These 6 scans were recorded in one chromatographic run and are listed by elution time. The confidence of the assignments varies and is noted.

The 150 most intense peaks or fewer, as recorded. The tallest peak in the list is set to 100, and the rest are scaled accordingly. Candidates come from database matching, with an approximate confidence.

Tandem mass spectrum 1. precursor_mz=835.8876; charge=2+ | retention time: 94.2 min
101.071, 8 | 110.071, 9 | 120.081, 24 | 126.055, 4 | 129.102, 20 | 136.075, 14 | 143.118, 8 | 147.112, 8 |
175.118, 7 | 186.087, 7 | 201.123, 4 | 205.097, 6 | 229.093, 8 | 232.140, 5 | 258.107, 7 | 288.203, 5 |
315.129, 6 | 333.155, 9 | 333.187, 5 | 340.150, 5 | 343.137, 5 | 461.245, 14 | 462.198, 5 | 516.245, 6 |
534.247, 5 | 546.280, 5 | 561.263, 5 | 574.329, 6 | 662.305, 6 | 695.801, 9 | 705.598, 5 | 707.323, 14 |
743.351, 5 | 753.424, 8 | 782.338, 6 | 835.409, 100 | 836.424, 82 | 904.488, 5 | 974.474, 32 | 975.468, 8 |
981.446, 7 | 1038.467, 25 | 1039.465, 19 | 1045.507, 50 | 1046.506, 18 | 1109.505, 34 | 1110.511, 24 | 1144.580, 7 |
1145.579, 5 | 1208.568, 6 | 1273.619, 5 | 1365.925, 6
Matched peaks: 175.118: y1+ +R, 232.140: y2+ +G, 333.187: y3+ +T, 461.245: y5+ +GA, 574.329: y6+ +L, 981.446: y9+ +MM[Oxidation]E, 1038.467: y10+ +G, 1208.568: y12+ +IG, 205.097: b2+ +FG, 333.155: b3+ +Q, 462.198: b4+ +E, 974.474: y10-CH4SO+, 1144.580: y12-CH4SO+, 1273.619: y13-CH4SO+, 315.129: internal GQE, 101.071: imm Q, 120.081: imm F, 1039.465: y10+ M+1, 1145.579: y12-CH4SO+ M+1
Suggested sequence: FGQEIGGMM[Oxidation]ELGATGR with an M+1 precursor
Assignment confidence: 70%
Other contenders: FGQEIGGM[Oxidation]MELGATGR with an M+1 precursor (30%)
Same sequence; the site is what is uncertain.

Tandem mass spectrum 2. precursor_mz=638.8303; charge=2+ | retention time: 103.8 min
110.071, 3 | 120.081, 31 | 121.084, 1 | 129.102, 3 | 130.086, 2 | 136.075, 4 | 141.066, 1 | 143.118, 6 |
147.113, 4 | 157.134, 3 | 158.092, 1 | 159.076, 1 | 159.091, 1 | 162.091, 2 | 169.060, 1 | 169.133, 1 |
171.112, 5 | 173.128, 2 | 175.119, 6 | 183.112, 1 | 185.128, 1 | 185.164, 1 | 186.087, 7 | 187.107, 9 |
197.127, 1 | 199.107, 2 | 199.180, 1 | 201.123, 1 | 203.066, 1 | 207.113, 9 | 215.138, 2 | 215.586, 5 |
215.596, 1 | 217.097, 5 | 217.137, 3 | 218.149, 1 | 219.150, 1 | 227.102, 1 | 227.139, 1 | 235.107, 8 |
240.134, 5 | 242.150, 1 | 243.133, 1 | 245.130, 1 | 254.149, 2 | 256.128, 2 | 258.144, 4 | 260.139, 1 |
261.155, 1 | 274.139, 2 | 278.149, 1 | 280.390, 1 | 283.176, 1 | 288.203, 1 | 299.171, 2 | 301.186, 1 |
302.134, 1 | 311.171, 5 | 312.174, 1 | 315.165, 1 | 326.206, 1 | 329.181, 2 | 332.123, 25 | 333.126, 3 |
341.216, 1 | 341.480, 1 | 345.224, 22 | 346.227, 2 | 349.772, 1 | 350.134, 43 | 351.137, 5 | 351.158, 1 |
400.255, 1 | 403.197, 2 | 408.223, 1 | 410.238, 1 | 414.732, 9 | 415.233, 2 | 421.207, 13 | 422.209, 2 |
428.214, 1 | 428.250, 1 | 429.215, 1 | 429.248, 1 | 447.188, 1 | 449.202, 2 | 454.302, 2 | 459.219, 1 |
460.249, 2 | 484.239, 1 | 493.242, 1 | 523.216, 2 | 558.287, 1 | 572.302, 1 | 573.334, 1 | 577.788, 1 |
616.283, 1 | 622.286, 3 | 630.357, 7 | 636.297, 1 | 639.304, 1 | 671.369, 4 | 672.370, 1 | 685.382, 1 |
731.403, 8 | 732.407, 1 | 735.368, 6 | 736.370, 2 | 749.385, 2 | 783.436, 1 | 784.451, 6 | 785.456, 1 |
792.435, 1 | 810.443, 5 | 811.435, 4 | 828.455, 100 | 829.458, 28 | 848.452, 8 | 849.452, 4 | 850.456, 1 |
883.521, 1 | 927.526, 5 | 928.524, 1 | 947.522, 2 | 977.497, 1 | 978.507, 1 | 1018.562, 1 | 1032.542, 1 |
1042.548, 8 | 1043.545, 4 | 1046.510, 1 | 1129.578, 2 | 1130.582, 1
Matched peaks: 147.113: y1+ +K, 261.155: y2+ +N, 523.216: y4+ +M[Oxidation]D, 636.297: y5+ +L, 749.385: y6+ +L, 848.452: y7+ +V, 977.497: y8+ +E, 186.087: b2+ +AN, 299.171: b3+ +I, 428.214: b4+ +E, 129.102: y1-H2O+, 130.086: y1-NH3+, 459.219: y4-CH4SO+, 572.302: y5-CH4SO+, 685.382: y6-CH4SO+, 784.451: y7-CH4SO+, 169.060: b2-NH3+, 158.092: a2+, 785.456: y7-CH4SO+ M+1, 849.452: y7+ M+1, 850.456: y7+ M+2, 978.507: y8+ M+1
Suggested sequence: ANIEVLLM[Oxidation]DNK with an M+1 precursor
Assignment confidence: 70%
Other contenders: FSDQKPIADQK (10%); anything else (20%)
The evidence is split between these peptides.

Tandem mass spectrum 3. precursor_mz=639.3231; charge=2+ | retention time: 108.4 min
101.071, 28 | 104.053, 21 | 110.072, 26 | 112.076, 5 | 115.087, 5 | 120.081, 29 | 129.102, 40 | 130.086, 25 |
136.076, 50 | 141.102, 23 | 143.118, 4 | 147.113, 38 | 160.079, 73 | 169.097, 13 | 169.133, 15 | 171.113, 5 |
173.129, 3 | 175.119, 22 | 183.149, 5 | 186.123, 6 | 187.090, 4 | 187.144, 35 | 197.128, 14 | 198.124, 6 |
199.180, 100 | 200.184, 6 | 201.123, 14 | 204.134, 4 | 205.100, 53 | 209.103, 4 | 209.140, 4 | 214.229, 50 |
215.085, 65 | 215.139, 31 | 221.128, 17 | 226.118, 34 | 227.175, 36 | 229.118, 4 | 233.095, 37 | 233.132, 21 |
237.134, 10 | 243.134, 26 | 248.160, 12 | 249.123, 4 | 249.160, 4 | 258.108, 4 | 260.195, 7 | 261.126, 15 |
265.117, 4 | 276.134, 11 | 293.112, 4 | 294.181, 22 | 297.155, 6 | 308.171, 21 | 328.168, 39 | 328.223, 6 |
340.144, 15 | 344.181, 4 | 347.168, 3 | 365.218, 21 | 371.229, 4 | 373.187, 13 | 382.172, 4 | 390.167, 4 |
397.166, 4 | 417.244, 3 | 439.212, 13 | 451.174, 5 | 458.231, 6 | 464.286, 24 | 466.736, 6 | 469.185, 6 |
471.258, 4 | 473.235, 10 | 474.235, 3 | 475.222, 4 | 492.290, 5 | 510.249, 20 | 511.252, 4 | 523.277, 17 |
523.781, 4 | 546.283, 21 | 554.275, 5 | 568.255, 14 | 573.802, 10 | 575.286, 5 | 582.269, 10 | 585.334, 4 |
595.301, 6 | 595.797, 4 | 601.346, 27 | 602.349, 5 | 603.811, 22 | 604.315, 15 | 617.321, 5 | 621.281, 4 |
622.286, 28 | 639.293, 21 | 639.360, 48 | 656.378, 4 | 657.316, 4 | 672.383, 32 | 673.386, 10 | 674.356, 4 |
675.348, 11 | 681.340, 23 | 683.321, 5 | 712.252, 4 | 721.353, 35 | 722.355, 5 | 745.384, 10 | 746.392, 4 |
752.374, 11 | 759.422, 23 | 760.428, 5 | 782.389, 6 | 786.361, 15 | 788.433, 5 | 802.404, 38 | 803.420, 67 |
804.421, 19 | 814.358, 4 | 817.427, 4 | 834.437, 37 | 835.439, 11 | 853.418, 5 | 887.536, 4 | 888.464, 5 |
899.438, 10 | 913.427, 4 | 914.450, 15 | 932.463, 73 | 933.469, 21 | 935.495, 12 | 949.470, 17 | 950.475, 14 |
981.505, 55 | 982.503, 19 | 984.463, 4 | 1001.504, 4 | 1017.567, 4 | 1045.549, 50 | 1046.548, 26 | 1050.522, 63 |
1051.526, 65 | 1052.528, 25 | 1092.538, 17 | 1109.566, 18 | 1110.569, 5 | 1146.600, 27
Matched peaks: none
Suggested sequence: unknown

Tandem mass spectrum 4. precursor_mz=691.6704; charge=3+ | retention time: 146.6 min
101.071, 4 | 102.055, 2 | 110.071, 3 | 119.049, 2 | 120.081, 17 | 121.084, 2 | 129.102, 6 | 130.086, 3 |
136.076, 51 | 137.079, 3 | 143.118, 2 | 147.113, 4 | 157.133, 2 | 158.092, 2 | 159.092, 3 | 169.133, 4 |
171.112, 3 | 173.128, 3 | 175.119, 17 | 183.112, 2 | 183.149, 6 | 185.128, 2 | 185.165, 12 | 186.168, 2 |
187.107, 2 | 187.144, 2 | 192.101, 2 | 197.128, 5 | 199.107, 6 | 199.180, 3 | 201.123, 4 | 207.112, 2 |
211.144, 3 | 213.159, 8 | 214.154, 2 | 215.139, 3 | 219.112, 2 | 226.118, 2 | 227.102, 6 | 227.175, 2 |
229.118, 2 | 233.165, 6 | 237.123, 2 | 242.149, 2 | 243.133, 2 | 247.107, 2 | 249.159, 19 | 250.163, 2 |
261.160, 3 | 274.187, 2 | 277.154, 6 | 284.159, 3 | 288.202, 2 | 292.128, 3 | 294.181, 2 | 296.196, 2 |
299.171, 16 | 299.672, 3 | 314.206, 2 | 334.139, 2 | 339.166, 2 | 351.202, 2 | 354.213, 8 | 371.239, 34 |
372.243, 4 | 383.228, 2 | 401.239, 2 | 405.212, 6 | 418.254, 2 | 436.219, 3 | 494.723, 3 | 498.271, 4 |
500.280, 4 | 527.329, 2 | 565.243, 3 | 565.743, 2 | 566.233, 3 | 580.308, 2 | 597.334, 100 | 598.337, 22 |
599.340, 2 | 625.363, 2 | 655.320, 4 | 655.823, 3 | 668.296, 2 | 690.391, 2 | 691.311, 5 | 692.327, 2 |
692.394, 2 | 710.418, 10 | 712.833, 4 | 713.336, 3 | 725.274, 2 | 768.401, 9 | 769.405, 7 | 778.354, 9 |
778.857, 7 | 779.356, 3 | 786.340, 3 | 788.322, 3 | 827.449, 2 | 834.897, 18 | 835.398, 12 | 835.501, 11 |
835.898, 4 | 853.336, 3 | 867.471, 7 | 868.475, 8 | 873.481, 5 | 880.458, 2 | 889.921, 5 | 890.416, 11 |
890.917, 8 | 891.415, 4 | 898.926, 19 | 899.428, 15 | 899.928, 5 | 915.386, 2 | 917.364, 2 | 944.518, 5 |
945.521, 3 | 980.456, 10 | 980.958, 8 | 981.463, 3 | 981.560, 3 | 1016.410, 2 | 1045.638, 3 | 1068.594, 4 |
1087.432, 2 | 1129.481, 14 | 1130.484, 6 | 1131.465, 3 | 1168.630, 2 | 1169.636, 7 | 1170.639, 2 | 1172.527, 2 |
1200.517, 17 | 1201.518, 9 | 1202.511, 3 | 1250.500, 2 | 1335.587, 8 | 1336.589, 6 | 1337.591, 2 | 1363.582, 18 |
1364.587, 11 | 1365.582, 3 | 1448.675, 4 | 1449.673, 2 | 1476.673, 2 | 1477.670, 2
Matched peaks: 175.119: y1+ +R, 274.187: y2+ +V, 371.239: y3+ +P, 500.280: y4+ +E, 597.334: y5+ +P, 299.171: y5++, 710.418: y6+ +I, 873.481: y7+ +Y, 898.926: y15++, 980.456: y16++ +Y, 277.154: b2+ +IY, 786.340: b6+, 1200.517: b10+, 1363.582: b11+ +Y, 1476.673: b12+ +I, 158.092: y1-NH3+, 354.213: y3-NH3+, 580.308: y5-NH3+, 889.921: y15-H2O++, 890.416: y15-NH3++, 249.159: a2+, 1172.527: a10+, 1335.587: a11+, 1448.675: a12+, 143.118: internal AV-CO, 169.133: internal PV-CO, 171.112: internal AV, 183.149: internal IP-CO, 197.128: internal PV, 199.107: internal PE-CO, 211.144: internal IP, 227.102: internal PE, 102.055: imm E, 136.076: imm Y, 137.079: imm Y M+1, 250.163: a2+ M+1, 299.672: y5++ M+1, 372.243: y3+ M+1, 598.337: y5+ M+1, 599.340: y5+ M+2, 890.917: y15-NH3++ M+1, 891.415: y15-NH3++ M+2, 899.428: y15++ M+1, 899.928: y15++ M+2, 980.958: y16++ M+1, 981.463: y16++ M+2, 1201.518: b10+ M+1, 1202.511: b10+ M+2, 1336.589: a11+ M+1, 1337.591: a11+ M+2, 1364.587: b11+ M+1, 1365.582: b11+ M+2, 1449.673: a12+ M+1, 1477.670: b12+ M+1
Suggested sequence: IYELMNAVDEYIPEPVR + a sodium ion in place of a proton (+21.982 Da) (site open)
Assignment confidence: 90%
Other contenders: nothing close

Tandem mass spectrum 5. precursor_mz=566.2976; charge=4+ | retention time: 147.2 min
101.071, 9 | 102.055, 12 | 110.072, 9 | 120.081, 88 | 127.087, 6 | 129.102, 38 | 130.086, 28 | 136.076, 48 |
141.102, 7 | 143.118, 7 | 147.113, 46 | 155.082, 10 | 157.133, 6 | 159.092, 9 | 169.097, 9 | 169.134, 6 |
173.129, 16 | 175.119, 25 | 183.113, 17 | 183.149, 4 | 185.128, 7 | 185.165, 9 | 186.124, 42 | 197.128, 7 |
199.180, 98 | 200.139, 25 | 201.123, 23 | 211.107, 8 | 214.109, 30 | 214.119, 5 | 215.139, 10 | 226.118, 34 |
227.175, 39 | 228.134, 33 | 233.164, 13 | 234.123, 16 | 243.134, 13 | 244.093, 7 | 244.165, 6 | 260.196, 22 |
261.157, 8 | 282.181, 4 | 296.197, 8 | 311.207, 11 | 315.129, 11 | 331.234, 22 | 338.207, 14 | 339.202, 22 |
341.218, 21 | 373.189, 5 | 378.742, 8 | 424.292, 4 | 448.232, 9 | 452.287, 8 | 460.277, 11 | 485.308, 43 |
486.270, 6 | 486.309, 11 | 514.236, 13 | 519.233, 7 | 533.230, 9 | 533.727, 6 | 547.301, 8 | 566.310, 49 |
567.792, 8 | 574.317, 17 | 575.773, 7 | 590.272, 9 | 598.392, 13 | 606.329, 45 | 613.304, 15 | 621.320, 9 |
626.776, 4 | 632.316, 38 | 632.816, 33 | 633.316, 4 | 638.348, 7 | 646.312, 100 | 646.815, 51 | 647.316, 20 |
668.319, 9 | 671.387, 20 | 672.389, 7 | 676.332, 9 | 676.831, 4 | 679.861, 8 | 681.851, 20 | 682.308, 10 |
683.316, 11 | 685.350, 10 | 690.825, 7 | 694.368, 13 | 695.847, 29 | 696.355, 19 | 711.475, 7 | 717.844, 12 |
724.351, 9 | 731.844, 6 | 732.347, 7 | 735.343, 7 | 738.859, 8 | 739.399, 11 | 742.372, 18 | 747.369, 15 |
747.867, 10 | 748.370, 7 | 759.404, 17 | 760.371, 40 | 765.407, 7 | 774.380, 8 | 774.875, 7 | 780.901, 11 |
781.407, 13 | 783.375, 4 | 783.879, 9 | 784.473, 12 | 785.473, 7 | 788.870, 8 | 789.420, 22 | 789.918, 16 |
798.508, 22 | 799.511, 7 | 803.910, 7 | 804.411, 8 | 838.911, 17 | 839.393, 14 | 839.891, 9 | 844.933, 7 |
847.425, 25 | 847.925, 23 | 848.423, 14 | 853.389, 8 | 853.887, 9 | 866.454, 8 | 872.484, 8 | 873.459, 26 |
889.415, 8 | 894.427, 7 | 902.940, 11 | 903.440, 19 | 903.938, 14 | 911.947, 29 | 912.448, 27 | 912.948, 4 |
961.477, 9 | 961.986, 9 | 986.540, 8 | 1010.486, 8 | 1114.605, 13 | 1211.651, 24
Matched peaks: 147.113: y1+ +K, 260.196: y2+ +L, 331.234: y3+ +A, 460.277: y4+ +E, 574.317: y5+ +N, 759.404: y7+ +GQ, 872.484: y8+ +I, 690.825: y12++, 747.369: y13++ +L, 803.910: y14++ +I, 847.425: y15++ +S, 911.947: y16++ +E, 961.477: y17++ +V, 227.175: b2+ +IL, 341.218: b3+ +N, 129.102: y1-H2O+, 130.086: y1-NH3+, 685.350: y6-NH3+, 742.372: y7-NH3+, 682.308: y12-NH3++, 738.859: y13-NH3++, 838.911: y15-NH3++, 902.940: y16-H2O++, 903.440: y16-NH3++, 638.348: b6-H2O+, 199.180: a2+, 315.129: internal NEA, 101.071: imm Q, 102.055: imm E, 747.867: y13++ M+1, 748.370: y13++ M+2, 804.411: y14++ M+1, 847.925: y15++ M+1, 848.423: y15++ M+2, 903.938: y16-NH3++ M+1, 912.448: y16++ M+1, 912.948: y16++ M+2, 961.986: y17++ M+1
Suggested sequence: ILNVESILNQEVIGQNEALK with a calcium ion in place of two protons (+37.947 Da); the site is not settled
Assignment confidence: 90%
Other contenders: nothing close

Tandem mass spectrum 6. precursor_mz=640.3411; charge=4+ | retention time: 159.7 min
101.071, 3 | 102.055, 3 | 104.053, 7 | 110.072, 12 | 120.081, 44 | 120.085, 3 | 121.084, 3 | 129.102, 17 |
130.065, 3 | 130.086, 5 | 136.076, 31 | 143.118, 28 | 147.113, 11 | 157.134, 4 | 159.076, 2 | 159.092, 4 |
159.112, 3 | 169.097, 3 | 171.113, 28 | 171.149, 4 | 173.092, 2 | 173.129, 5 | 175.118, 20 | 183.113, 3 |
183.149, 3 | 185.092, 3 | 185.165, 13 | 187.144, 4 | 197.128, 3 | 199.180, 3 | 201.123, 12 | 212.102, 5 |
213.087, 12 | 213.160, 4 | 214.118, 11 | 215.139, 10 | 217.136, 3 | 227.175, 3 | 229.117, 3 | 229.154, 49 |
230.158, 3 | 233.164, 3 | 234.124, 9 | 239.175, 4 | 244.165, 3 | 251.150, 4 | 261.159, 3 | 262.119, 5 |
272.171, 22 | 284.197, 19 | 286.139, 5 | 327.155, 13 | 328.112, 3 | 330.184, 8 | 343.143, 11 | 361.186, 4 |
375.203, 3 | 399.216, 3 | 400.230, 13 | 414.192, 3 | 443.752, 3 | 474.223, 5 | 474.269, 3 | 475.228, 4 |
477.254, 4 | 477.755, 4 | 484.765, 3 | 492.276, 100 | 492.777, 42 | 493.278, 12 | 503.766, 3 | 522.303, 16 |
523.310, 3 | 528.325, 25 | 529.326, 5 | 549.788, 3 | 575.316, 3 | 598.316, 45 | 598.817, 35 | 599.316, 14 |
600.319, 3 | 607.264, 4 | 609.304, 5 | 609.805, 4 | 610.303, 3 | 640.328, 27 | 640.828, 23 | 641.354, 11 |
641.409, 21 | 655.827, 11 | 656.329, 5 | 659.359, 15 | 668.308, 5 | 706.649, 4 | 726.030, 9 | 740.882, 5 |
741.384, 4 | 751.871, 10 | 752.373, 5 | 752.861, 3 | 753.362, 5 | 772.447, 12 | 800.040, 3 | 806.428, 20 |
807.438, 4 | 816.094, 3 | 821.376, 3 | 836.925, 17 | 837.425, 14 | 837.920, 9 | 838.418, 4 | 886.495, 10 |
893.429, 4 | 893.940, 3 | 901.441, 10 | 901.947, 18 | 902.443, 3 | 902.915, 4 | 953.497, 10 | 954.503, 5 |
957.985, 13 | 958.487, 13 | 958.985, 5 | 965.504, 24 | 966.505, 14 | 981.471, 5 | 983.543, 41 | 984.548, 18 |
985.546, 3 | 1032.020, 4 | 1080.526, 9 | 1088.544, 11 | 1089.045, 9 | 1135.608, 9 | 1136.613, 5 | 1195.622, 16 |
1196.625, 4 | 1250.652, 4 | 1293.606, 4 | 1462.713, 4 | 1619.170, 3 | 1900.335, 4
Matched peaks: 175.118: y1+ +R, 272.171: y2+ +P, 400.230: y3+ +Q, 528.325: y4+ +K, 772.447: y6+ +MI, 886.495: y7+ +N, 443.752: y7++, 983.543: y8+ +P, 492.276: y8++, 549.788: y9++ +D, 1195.622: y10+ +P, 598.316: y10++, 399.216: y10+++, 655.827: y11++ +D, 740.882: y13++ +GI, 901.441: y16++ +E[Cation:Na]GI, 957.985: y17++ +L, 1088.544: y19++ +NF, 726.030: y19+++, 171.113: b2+ +IG, 284.197: b3+ +L, 965.504: b9+, 1135.608: b11+ +IG, 143.118: a2+, 185.092: internal DP-CO, 185.165: internal LV-CO, 201.123: internal ID-CO, 212.102: internal PN, 213.087: internal DP, 213.160: internal LV, 214.118: internal VN, 229.117: internal ID, 233.164: internal FL-CO, 234.124: internal NF-CO, 261.159: internal FL, 262.119: internal NF, 286.139: internal GID, 328.112: internal DPD, 343.143: internal PNM, 361.186: internal VNF, 375.203: internal NFL, 474.269: internal LVNF, 668.308: internal PDPNMI, 101.071: imm Q, 104.053: imm M, 120.081: imm F, 121.084: imm F M+1, 492.777: y8++ M+1, 493.278: y8++ M+2, 529.326: y4+ M+1, 598.817: y10++ M+1, 599.316: y10++ M+2, 656.329: y11++ M+1, 741.384: y13++ M+1, 901.947: y16++ M+1, 902.443: y16++ M+2, 958.487: y17++ M+1, 958.985: y17++ M+2, 966.505: b9+ M+1, 984.548: y8+ M+1, 985.546: y8+ M+2, 1089.045: y19++ M+1, 1136.613: b11+ M+1, 1196.625: y10+ M+1
Suggested sequence: IGLVNFLEGIGIDPDPNMIKQPR plus a sodium ion in place of a proton (+21.982 Da), site not determined
Assignment confidence: 85%
Other contenders: anything else (15%)

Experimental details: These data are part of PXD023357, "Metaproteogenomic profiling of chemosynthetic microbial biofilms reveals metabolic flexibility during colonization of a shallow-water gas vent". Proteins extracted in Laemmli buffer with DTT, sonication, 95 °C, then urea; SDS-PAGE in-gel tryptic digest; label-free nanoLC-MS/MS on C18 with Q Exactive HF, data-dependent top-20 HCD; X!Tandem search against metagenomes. Recorded for this sample: organism: microbial mat metagenome (Epsilon- and Gammaproteobacteria); material: filamentous microbial biofilm; setting: shallow-water marine gas vent, about 3 m depth; extract: total protein, Laemmli buffer and urea, in-gel trypsin digest; method: label-free nanoLC-MS/MS, C18, Q Exactive HF, data-dependent acquisition. Enzyme used for proteolysis: trypsin.